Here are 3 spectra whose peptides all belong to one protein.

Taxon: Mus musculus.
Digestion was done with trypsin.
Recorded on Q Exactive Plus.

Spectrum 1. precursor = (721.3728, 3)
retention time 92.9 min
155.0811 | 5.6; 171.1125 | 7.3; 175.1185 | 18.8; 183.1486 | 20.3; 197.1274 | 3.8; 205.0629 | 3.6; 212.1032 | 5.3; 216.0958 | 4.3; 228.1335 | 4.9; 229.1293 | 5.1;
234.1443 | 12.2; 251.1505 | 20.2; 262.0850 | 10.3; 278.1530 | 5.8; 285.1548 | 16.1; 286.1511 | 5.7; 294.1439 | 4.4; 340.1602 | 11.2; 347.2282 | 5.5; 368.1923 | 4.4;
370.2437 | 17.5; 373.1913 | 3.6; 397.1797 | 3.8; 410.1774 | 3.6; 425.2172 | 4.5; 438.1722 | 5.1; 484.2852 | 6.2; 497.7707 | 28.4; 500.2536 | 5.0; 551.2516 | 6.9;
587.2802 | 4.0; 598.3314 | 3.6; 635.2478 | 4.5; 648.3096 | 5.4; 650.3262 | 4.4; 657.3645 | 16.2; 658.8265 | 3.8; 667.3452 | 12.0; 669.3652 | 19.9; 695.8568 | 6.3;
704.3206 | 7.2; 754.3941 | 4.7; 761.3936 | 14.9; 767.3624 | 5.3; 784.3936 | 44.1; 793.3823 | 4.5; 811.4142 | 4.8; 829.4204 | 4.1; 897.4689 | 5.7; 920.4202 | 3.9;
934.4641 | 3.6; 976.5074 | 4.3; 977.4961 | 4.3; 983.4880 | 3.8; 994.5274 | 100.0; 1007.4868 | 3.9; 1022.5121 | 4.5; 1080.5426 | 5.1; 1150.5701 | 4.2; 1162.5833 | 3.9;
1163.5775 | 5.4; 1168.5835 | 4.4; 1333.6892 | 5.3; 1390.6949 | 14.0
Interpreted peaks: {"994.53": "y9", "784.39": "y7", "497.77": "y9^2", "251.15": "int HL", "669.37": "y6", "285.15": "b4", "1390.69": "y14", "234.14": "y2", "667.35": "y13^2", "340.16": "int PGGQ", "262.09": "int GM[+15.9949]G", "171.11": "b2", "695.86": "y14^2", "484.29": "y4", "897.47": "y8", "155.08": "int GP", "347.23": "y3", "648.31": "int PIDANH", "1163.58": "y11-17 isotope", "767.36": "y7-17", "1333.69": "y13", "212.10": "int GPG", "438.17": "int DANH", "228.13": "b3", "811.41": "b10-18", "754.39": "b9-18", "1022.51": "b13-18", "1168.58": "b14", "977.50": "y9-17", "1150.57": "b14-18", "829.42": "b10", "1162.58": "y11-17", "983.49": "b12", "658.83": "y13-17^2", "205.06": "int GM[+15.9949]", "598.33": "y5"}
Best candidate: GLGGIGM[+15.9949]GLGPGGQPIDANHLSK (confidence 0.99)

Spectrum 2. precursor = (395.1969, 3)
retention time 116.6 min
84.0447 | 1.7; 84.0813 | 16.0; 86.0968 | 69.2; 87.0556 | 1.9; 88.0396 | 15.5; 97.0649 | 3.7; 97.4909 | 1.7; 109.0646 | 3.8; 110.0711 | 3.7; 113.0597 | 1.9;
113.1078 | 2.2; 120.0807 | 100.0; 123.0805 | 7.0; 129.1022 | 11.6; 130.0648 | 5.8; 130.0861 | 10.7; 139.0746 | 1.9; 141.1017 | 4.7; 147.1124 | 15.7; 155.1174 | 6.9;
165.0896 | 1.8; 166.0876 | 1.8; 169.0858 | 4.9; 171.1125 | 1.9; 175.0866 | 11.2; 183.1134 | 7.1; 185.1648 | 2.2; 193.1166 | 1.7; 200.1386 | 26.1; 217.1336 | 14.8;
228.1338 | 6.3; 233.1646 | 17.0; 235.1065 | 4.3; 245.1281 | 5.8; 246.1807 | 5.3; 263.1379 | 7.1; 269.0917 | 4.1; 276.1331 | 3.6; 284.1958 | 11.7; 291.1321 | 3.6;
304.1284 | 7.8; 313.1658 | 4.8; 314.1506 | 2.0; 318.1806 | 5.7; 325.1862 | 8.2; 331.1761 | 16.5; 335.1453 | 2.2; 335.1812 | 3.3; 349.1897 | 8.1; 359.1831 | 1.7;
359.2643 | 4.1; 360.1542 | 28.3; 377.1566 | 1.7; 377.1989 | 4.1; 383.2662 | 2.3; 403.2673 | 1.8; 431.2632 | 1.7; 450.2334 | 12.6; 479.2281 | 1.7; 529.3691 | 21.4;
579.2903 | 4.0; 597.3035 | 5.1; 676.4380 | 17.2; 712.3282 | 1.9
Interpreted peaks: {"120.08": "immonium F", "86.10": "immonium L/I", "360.15": "int PFD", "200.14": "a2", "331.18": "y2-18", "84.08": "immonium K-17", "147.11": "y1", "88.04": "immonium D", "217.13": "int PF-28", "450.23": "y3", "129.10": "y1-18", "130.09": "y1-17", "325.19": "b3", "349.19": "y2", "304.13": "int TW[+15.9949]", "228.13": "b2", "245.13": "int PF", "597.30": "y4", "579.29": "y4-18", "276.13": "int TW[+15.9949]-28", "87.06": "a1", "712.33": "y5"}
Best candidate: NLPFDFTW[+15.9949]K (confidence 0.90)

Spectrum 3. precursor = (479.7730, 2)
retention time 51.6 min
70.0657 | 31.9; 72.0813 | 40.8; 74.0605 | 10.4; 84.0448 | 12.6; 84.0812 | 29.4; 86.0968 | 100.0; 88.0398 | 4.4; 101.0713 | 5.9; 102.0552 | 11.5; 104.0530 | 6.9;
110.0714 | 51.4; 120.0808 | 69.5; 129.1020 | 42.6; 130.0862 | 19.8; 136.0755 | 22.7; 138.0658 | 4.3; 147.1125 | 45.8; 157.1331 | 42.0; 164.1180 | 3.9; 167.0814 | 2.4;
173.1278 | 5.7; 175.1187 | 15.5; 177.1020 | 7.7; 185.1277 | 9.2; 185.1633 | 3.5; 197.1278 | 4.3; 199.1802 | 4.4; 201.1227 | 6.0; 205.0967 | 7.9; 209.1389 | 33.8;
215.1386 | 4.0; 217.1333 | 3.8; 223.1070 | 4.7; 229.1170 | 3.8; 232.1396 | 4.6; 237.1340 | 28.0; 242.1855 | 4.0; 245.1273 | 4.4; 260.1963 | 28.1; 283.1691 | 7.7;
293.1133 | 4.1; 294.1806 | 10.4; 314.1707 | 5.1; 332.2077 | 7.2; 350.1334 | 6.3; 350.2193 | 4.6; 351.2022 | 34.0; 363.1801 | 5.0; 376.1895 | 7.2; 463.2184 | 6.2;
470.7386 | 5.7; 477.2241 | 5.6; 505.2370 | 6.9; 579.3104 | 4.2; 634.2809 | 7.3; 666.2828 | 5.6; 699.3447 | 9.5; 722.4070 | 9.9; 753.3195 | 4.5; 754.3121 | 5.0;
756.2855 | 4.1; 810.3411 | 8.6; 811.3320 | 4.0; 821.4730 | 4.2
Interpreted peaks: {"86.10": "immonium L/I", "110.07": "immonium H", "147.11": "y1", "129.10": "y1-18", "72.08": "immonium V", "209.14": "a2", "84.08": "immonium K-17", "260.20": "y2", "237.13": "b2", "136.08": "immonium Y", "130.09": "y1-17", "722.41": "y6", "699.34": "b6", "332.21": "b3-18", "350.13": "int YAD", "463.22": "int LYAD", "201.12": "int DI-28", "350.22": "b3", "88.04": "immonium D", "821.47": "y7", "242.19": "y2-18", "229.12": "int DI"}
Best candidate: HVLYADIK (confidence 0.98)

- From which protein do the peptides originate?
  Heterogeneous nuclear ribonucleoprotein M (Hnrnpm, Q9D0E1).

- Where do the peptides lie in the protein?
  GLGGIGMGLGPGGQPIDANHLSK (299-321), NLPFDFTWK (658-666), HVLYADIK (677-684).

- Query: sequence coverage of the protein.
  40 out of 729 residues (5%).